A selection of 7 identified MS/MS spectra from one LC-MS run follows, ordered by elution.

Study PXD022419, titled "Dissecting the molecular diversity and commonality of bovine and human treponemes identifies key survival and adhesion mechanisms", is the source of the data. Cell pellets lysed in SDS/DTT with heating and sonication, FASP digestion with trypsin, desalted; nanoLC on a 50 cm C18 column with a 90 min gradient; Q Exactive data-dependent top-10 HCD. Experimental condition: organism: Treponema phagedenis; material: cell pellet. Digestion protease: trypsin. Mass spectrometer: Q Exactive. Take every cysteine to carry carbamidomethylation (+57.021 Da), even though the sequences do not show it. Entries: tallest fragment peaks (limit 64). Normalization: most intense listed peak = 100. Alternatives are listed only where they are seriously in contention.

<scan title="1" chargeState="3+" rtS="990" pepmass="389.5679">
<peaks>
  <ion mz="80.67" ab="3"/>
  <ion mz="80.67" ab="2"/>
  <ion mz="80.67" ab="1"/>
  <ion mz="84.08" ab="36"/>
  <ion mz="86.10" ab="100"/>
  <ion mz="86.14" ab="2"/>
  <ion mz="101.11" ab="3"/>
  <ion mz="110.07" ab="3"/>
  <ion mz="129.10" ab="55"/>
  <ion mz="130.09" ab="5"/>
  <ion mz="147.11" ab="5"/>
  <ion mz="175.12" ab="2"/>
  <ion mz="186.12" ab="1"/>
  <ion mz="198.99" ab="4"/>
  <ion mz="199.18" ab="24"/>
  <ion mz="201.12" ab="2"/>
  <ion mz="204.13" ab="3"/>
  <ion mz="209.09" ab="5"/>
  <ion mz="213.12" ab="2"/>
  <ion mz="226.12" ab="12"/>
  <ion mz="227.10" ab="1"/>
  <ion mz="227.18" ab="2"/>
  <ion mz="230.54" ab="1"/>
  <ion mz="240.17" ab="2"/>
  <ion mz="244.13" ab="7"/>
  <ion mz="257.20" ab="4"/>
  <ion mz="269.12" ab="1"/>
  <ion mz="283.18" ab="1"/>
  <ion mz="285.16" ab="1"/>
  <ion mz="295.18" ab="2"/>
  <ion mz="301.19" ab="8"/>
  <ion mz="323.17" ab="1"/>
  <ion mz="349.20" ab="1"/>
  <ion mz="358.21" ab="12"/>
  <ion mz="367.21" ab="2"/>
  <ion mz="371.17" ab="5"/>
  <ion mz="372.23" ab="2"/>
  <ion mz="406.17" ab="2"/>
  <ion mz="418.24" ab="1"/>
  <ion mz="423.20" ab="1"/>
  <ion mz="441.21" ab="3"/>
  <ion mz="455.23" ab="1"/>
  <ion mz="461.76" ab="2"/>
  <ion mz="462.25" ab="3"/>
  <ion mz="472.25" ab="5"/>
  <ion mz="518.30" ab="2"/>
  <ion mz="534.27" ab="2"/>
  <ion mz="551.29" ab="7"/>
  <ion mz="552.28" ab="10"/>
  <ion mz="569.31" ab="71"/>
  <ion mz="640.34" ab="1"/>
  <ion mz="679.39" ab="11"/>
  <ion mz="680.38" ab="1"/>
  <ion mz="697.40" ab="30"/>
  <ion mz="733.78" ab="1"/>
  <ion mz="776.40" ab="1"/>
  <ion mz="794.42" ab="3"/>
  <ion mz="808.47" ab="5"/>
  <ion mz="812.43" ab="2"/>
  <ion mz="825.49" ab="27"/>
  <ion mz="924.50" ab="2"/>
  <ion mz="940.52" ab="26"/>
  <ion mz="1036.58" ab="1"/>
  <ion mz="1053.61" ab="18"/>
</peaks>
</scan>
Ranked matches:
1. LLDKKPNGPGK, probability 0.99
Fragment annotation:
84.08	imm K-NH3
86.10	imm L/I
101.11	imm K
129.10	y1-H2O
130.09	y1-NH3
147.11	y1
186.12	y2-H2O
199.18	a2
204.13	y2
227.18	b2
244.13	int. DK
257.20	int. KK
269.12	int. PNG
283.18	y3-H2O
285.16	y6 2+
301.19	y3
349.20	y7 2+
358.21	y4
372.23	int. DKK
423.20	int. PNGPG
455.23	y5-NH3
461.76	y9-H2O 2+
462.25	y9-NH3 2+
472.25	y5
518.30	y10-H2O 2+
552.28	y6-NH3
569.31	y6
697.40	y7
808.47	y8-NH3
825.49	y8
940.52	y9
1036.58	y10-NH3
1053.61	y10

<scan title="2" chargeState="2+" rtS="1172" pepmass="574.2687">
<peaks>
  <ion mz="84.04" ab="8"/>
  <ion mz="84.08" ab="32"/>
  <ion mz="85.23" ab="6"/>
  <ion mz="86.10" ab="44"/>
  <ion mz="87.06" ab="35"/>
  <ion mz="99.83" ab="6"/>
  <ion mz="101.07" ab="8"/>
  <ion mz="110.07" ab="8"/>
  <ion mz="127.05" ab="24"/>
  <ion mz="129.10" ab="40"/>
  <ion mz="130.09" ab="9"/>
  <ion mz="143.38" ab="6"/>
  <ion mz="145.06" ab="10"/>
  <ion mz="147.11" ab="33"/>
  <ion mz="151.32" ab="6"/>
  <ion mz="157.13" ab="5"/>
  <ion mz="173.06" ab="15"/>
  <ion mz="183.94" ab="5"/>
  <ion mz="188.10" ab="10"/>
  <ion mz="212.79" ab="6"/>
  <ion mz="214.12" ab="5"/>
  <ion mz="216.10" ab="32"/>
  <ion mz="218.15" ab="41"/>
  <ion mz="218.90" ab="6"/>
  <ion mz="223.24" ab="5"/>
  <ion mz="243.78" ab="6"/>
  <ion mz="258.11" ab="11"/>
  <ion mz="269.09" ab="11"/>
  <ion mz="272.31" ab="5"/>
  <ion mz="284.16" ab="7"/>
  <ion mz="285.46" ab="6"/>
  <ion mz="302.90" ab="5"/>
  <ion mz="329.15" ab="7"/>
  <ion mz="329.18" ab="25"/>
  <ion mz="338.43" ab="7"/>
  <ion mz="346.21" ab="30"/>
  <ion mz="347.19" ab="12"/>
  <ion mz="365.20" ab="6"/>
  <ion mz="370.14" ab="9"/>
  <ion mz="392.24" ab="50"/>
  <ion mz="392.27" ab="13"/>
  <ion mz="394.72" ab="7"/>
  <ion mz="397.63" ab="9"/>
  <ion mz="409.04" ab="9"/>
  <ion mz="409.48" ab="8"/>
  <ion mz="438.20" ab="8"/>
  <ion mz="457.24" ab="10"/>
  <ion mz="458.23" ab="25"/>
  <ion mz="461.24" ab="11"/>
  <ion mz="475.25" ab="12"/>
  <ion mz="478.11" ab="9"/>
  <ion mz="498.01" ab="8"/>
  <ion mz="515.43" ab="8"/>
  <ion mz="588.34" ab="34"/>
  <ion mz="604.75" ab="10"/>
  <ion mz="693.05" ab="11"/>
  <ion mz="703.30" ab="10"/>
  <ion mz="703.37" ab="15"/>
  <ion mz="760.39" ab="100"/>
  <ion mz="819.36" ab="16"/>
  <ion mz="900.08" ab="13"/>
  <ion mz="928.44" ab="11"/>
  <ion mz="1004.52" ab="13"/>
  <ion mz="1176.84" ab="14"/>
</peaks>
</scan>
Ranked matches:
1. GDNTGDIQEAK, probability 0.99
Fragment annotation:
84.04	imm E-H2O
84.08	imm K-NH3
86.10	imm L/I
87.06	imm N
101.07	imm Q
129.10	y1-H2O
130.09	y1-NH3
145.06	a2
147.11	y1
173.06	b2
188.10	int. NT-CO
216.10	int. NT
218.15	y2
258.11	int. QE
269.09	b3-H2O
329.15	int. QEA
329.18	y3-H2O
347.19	y3
370.14	b4-H2O
457.24	y4-H2O
458.23	y4-NH3
475.25	y4
588.34	y5
703.37	y6
760.39	y7

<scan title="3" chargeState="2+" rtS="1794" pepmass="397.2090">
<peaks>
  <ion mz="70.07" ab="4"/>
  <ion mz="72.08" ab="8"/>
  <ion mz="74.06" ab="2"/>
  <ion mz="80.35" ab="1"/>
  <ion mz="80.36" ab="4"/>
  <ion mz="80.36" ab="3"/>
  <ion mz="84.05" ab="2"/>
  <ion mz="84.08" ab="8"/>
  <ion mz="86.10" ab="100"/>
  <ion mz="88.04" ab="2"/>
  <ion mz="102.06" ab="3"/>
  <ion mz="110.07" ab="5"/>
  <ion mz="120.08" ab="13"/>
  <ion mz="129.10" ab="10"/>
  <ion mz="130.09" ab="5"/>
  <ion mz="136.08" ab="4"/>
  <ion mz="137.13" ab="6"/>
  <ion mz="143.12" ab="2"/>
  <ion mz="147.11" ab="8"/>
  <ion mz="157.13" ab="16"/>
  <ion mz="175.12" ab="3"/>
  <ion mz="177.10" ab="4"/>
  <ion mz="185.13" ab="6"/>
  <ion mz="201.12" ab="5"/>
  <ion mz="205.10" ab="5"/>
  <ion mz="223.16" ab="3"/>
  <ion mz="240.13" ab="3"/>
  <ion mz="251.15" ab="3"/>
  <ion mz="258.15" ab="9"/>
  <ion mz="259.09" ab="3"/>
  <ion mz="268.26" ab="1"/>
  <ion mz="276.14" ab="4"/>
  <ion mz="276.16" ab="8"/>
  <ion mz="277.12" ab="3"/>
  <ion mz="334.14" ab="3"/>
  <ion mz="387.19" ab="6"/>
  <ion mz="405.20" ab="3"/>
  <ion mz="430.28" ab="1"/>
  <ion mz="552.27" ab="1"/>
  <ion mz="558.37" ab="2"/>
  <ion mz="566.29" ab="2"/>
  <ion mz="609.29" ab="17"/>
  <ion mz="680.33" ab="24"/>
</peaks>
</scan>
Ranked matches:
1. IAGFEEK, probability 0.99
Fragment annotation:
84.05	imm E-H2O
84.08	imm K-NH3
86.10	imm L/I
102.06	imm E
120.08	imm F
129.10	y1-H2O
130.09	y1-NH3
147.11	y1
157.13	a2
177.10	int. GF-CO
185.13	b2
205.10	int. GF
258.15	y2-H2O
259.09	int. EE
276.14	int. AGF
276.16	y2
277.12	int. FE
334.14	int. GFE
387.19	y3-H2O
405.20	y3
552.27	y4
609.29	y5
680.33	y6

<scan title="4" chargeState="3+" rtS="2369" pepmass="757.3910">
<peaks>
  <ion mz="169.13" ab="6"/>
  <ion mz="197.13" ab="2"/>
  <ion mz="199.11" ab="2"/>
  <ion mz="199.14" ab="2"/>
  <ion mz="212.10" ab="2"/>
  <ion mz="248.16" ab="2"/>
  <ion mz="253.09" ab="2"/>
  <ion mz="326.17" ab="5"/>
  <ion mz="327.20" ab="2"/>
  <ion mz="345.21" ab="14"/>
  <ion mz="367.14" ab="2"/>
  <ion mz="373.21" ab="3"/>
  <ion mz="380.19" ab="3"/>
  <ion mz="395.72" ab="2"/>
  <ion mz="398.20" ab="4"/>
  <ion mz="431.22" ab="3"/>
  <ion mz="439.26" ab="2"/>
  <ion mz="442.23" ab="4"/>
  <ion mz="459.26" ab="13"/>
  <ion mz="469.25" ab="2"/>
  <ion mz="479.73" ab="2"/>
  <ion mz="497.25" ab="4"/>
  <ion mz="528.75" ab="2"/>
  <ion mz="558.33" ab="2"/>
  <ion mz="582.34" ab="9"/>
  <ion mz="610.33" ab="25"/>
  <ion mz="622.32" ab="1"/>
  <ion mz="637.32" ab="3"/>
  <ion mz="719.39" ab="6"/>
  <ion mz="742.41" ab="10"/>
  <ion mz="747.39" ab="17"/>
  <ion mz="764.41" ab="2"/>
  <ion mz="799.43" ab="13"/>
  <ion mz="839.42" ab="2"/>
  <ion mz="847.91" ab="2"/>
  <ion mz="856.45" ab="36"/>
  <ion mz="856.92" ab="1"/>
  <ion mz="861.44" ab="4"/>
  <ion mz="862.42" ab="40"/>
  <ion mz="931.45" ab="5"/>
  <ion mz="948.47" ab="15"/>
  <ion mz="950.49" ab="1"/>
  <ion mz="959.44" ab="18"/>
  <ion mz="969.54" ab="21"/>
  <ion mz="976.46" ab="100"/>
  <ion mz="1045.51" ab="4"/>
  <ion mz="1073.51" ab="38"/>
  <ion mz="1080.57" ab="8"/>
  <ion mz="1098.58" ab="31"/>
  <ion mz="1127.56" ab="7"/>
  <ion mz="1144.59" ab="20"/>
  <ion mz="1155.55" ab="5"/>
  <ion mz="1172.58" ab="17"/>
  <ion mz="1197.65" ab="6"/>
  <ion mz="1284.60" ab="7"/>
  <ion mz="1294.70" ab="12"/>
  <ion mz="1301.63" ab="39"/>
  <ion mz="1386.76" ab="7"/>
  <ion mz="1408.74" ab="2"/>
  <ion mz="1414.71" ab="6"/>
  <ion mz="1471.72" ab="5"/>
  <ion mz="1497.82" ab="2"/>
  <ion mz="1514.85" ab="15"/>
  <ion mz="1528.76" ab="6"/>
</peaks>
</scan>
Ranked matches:
1. DRGPALHDNPVELGGPSVNPTK, probability 0.99
Fragment annotation:
169.13	int. PV-CO
197.13	int. PV
199.11	int. PT
212.10	int. NP
248.16	y2
253.09	int. HD
326.17	int. PVE
327.20	y3-H2O
345.21	y3
367.14	int. HDN
398.20	int. PSVN
439.26	int. PVEL
442.23	y4-NH3
459.26	y4
469.25	a5
479.73	b9-H2O 2+
497.25	b5
528.75	b10-NH3 2+
558.33	y5
582.34	a6
610.33	b6
742.41	y7
747.39	b7
799.43	y8
839.42	y9-NH3
847.91	b17-H2O 2+
856.45	y9
856.92	b17 2+
862.42	b8
948.47	a9
959.44	b9-NH3
969.54	y10
976.46	b9
1045.51	a10
1073.51	b10
1080.57	y11-H2O
1098.58	y11
1144.59	a11
1155.55	b11-NH3
1172.58	b11
1197.65	y12
1284.60	b12-NH3
1294.70	y13
1301.63	b12
1408.74	y14
1414.71	b13
1471.72	b14
1528.76	b15

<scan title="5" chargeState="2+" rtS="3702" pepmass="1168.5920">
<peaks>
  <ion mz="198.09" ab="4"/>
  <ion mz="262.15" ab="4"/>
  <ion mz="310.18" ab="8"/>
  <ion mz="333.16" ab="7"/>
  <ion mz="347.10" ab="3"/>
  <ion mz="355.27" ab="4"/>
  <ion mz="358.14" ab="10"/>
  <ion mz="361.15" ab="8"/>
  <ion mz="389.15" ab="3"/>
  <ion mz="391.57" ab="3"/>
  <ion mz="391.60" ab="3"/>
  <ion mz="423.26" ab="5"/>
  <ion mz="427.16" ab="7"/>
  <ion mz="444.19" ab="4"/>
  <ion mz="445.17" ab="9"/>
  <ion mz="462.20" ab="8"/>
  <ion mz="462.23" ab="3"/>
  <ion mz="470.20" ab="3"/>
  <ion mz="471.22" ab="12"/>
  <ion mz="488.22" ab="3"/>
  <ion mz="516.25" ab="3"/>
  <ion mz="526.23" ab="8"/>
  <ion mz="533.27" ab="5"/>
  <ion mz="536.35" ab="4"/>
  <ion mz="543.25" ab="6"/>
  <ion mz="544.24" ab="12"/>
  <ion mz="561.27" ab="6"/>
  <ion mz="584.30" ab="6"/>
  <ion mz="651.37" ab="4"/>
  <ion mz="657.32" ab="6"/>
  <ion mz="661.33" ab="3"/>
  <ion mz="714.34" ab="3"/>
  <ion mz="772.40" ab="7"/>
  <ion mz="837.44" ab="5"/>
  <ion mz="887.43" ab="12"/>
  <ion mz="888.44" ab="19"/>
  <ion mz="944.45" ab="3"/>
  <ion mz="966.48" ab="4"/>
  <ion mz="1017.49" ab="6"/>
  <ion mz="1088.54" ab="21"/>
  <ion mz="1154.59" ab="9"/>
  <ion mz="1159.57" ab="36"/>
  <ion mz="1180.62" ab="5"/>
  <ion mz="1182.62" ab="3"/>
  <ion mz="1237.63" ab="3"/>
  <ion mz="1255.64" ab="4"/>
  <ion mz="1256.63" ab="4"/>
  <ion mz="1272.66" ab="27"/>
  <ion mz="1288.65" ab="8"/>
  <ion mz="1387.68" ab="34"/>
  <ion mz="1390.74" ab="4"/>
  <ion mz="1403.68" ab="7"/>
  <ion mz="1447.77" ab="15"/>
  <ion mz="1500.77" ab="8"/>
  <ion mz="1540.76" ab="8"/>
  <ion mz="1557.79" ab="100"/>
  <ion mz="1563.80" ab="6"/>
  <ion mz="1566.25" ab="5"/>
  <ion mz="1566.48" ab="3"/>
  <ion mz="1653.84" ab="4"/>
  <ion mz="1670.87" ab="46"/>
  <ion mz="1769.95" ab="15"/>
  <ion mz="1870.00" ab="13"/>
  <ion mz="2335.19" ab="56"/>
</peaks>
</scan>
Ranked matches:
1. DNQLIVIHDHYLDNLTDVAK, probability 0.90
Fragment annotation:
358.14	b3
471.22	b4
584.30	b5
944.45	b16-NH3 2+
1159.57	prec-H2O 2+
1288.65	y11
1403.68	y12
1540.76	y13
1653.84	y14

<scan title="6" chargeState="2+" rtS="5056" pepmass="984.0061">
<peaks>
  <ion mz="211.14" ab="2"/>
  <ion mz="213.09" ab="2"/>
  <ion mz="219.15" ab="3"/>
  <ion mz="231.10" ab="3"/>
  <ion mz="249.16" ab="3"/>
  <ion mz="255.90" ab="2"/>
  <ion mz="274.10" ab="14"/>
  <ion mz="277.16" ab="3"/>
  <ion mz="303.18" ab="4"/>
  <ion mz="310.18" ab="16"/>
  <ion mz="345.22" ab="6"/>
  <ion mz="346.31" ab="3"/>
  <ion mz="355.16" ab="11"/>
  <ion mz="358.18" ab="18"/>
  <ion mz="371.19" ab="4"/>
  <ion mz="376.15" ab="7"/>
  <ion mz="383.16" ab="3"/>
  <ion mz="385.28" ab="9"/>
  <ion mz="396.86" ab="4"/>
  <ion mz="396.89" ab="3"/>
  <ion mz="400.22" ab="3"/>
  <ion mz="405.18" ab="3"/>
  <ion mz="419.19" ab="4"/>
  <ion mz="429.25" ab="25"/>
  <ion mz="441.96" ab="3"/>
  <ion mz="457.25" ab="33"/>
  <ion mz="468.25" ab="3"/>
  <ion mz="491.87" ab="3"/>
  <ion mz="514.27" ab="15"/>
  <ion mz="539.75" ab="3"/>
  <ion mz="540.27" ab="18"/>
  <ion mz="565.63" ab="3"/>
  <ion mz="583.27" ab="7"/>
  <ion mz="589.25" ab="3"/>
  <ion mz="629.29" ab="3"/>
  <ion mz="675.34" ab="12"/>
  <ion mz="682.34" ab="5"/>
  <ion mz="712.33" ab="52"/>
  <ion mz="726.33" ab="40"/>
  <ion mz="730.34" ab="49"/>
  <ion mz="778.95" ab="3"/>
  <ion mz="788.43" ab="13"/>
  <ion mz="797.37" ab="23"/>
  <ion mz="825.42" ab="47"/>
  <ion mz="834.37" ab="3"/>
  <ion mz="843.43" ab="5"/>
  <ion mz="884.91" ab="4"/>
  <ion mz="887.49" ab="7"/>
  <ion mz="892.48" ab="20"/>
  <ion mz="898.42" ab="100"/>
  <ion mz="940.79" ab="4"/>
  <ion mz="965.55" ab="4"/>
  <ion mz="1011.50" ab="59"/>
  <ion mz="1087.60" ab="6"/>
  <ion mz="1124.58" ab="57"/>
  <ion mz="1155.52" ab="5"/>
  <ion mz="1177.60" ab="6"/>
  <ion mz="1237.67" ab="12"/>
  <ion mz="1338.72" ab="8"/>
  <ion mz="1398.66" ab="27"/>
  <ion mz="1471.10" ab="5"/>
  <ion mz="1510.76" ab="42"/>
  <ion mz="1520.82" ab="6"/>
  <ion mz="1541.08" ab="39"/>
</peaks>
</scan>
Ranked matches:
1. (pyro)-QVFVGDTLLITAGETEYK, probability 0.99
Fragment annotation:
213.09	int. ET-H2O
231.10	int. ET
274.10	int. GDT
310.18	y2
358.18	b3
419.19	int. FVGD
429.25	a4
457.25	b4
514.27	b5
540.27	y4
712.33	b7-H2O
726.33	y6
730.34	b7
797.37	y7
825.42	b8-H2O
843.43	b8
898.42	y8
1011.50	y9
1124.58	y10
1237.67	y11
1338.72	y12
1510.76	y14

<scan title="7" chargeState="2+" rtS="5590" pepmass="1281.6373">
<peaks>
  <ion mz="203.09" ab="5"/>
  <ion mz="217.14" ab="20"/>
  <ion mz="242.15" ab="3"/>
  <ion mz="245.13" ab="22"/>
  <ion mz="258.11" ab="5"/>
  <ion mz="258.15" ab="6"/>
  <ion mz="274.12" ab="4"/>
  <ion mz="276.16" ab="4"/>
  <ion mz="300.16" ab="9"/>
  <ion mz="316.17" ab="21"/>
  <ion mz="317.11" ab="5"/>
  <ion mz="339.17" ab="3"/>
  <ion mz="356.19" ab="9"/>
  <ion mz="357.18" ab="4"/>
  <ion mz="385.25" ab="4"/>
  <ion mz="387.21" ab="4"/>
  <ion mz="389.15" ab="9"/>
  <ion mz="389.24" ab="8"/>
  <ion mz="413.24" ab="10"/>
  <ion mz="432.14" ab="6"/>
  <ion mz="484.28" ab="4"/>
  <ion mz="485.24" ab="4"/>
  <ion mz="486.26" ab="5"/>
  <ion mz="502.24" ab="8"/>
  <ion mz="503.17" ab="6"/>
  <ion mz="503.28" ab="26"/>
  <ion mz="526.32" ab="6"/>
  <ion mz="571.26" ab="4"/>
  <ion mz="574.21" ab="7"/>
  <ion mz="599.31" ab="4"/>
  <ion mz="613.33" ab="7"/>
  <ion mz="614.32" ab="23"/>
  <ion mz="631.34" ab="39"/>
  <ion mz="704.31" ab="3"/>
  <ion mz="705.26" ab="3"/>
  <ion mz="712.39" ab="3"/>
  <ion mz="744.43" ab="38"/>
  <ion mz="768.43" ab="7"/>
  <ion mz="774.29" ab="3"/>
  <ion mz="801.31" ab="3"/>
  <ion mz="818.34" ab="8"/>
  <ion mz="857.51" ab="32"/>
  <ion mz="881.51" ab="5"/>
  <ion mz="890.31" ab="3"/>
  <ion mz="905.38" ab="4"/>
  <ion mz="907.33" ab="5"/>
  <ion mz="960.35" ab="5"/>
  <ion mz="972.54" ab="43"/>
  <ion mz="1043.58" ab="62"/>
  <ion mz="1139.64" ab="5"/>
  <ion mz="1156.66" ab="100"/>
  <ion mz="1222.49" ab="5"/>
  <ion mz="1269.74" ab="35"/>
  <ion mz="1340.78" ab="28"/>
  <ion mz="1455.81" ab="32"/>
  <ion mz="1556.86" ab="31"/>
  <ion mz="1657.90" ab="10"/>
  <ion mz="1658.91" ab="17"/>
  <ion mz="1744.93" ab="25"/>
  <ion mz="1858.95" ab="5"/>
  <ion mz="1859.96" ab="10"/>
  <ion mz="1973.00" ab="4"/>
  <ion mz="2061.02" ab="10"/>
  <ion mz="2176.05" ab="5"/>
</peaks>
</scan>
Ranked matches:
1. IMAADSNDSTTDAILADIIQNLEK, probability 0.99
Fragment annotation:
203.09	int. MA
217.14	a2
242.15	int. IQ
245.13	b2
258.11	int. AAD
258.15	y2-H2O
274.12	int. MAA
276.16	y2
300.16	int. DAI
316.17	b3
317.11	int. DSN
339.17	int. NLE-H2O
356.19	int. IQN
357.18	int. NLE
387.21	b4
389.15	int. MAAD
389.24	y3
413.24	int. DAIL
432.14	int. DSND
485.24	int. QNLE
486.26	y4-NH3
502.24	b5
503.28	y4
571.26	b6-H2O
613.33	y5-H2O
614.32	y5-NH3
631.34	y5
744.43	y6
801.31	b8-NH3
818.34	b8
857.51	y7
905.38	b9
972.54	y8
1043.58	y9
1139.64	y10-NH3
1156.66	y10
1222.49	b12
1269.74	y11
1340.78	y12
1455.81	y13
1556.86	y14
1657.90	y15
1658.91	y15 M+1
1744.93	y16
1859.96	y17
2061.02	y19
2176.05	y20